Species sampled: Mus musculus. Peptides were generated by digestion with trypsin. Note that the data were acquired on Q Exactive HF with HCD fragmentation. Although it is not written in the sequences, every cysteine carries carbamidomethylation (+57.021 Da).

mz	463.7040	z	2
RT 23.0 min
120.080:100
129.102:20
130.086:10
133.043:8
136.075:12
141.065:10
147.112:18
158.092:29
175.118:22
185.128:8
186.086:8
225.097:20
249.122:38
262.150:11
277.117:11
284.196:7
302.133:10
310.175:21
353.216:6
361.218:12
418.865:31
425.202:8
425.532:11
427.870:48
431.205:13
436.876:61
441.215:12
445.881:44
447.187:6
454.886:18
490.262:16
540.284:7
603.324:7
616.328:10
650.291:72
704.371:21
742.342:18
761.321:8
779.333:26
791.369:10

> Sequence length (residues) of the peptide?
Its length is 7 residues.

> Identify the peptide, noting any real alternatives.
FECEVSR [99%]

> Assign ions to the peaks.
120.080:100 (immonium F)
129.102:20 (none)
130.086:10 (none)
133.043:8 (immonium C(cam))
136.075:12 (none)
141.065:10 (none)
147.112:18 (none)
158.092:29 (y1-NH3+)
175.118:22 (y1+)
185.128:8 (none)
186.086:8 (none)
225.097:20 (none)
249.122:38 (a2+)
262.150:11 (y2+)
277.117:11 (b2+)
284.196:7 (none)
302.133:10 (none)
310.175:21 (none)
353.216:6 (none)
361.218:12 (y3+)
418.865:31 (none)
425.202:8 (none)
425.532:11 (none)
427.870:48 (none)
431.205:13 (none)
436.876:61 (none)
441.215:12 (none)
445.881:44 (none)
447.187:6 (none)
454.886:18 (none)
490.262:16 (y4+)
540.284:7 (none)
603.324:7 (none)
616.328:10 (none)
650.291:72 (y5+)
704.371:21 (none)
742.342:18 (none)
761.321:8 (y6-H2O+)
779.333:26 (y6+)
791.369:10 (none)

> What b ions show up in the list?
b2.

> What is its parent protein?
Titin (Ttn, A2ASS6), residues 13648 to 13654.

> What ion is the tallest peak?
mz=120.080; ion=immonium F; description=the immonium ion of phenylalanine

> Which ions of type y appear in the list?
y1, y2, y3, y4, y5 and y6.